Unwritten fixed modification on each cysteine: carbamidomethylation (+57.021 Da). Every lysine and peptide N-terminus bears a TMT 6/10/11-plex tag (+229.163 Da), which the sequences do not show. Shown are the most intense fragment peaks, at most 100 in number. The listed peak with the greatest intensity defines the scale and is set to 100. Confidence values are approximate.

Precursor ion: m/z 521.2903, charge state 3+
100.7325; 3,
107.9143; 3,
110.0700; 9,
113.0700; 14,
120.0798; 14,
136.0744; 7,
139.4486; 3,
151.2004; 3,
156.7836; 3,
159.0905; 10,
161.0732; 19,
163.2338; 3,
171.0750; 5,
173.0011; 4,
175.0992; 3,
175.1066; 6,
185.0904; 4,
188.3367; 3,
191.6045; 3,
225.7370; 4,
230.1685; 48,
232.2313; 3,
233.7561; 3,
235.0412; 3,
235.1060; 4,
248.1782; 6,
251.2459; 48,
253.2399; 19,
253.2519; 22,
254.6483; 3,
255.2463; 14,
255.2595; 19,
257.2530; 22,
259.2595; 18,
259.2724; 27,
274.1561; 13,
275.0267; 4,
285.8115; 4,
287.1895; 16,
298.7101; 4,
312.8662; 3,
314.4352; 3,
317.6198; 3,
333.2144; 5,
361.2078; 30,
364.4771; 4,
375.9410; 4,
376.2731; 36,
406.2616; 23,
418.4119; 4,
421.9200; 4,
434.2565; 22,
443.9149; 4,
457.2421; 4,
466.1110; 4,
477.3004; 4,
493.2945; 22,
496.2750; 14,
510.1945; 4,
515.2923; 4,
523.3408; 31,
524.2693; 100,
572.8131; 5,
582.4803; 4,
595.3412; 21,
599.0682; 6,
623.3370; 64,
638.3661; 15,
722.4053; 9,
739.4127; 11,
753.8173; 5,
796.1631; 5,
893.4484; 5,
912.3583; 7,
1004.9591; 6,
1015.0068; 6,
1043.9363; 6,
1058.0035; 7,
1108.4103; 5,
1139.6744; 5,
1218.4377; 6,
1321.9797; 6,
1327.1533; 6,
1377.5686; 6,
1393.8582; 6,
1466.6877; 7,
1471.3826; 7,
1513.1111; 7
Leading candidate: MYVVTTDFK
Confidence in the match: 99%
Alternative assignments: none
Mods: only the fixed ones
Monoisotopic mass: 1560.8627 Da
Bonds covered: 8 of 8
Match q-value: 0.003
Taxon: Mytilus galloprovincialis
Peak identities: 120.0798 Imm-F, 136.0744 Imm-Y, 230.1685 cleaved tag, 333.2144 a1, 361.2078 b1, 376.2731 y1, 496.2750 a2, 515.2923 precursor-H2O^3+, 523.3408 y2, 524.2693 b2, 595.3412 a3, 623.3370 b3, 638.3661 y3, 722.4053 b4, 739.4127 y4

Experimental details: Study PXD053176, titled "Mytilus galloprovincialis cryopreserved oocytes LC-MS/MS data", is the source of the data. The sample under study is from Mytilus galloprovincialis. Enzyme used for proteolysis: trypsin. Instrument used: LTQ Orbitrap Elite.